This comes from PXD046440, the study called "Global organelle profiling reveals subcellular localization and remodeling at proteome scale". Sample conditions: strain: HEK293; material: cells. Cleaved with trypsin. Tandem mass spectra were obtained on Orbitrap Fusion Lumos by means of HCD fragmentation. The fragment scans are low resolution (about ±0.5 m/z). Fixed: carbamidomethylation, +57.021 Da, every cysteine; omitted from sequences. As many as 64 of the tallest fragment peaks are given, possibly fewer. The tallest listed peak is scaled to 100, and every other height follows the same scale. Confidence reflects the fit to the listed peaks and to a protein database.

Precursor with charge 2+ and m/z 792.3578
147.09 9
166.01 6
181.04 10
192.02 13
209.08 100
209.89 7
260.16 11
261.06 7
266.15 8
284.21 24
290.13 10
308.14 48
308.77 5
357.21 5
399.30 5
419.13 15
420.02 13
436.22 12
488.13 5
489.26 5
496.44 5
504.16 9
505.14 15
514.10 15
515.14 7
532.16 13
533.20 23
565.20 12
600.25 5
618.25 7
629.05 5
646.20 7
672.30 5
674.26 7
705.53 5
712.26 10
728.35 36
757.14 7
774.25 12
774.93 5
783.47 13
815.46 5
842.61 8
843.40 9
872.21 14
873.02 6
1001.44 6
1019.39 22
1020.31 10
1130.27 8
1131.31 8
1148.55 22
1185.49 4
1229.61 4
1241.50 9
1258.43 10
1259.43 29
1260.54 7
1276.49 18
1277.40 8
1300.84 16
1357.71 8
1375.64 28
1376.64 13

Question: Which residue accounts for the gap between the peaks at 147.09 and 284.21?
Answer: Difference 137.12, in line with histidine (H) (residue mass 137.06).

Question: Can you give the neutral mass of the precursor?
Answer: First m/z − 1.00728, then × 2: 1582.701 Da.

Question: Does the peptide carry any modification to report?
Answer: None to report.

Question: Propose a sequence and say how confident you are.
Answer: {"AHVQEFGSVDDDHK": "99%"}

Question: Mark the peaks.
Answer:
mz,ion
209.08,b2
308.14,b3
728.35,y6
1259.43,y11-NH3
1375.64,y12
284.21,y2
1019.39,y9
1148.55,y10
1276.49,y11
419.13,b4-NH3
514.10,y4
872.21,y8
783.47,precursor-H2O 2+
1376.64,y12 iso1
565.20,b5
436.22,b4
712.26,b6
181.04,a2
290.13,b3-H2O
1258.43,y11-H2O
1020.31,y9 iso1
147.09,y1
266.15,y2-H2O
1277.40,y11 iso1
1357.71,y12-H2O
1260.54,y11-NH3 iso1
757.14,y13 2+
1001.44,y9-H2O
873.02,y8 iso1
815.46,y7
399.30,y3
629.05,y5
1185.49,b11

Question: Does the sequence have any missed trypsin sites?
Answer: No missed cleavages.

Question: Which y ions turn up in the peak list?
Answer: y1, y2, y3, y4, y5, y6, y7, y8, y9, y10, y11, y12 and y13.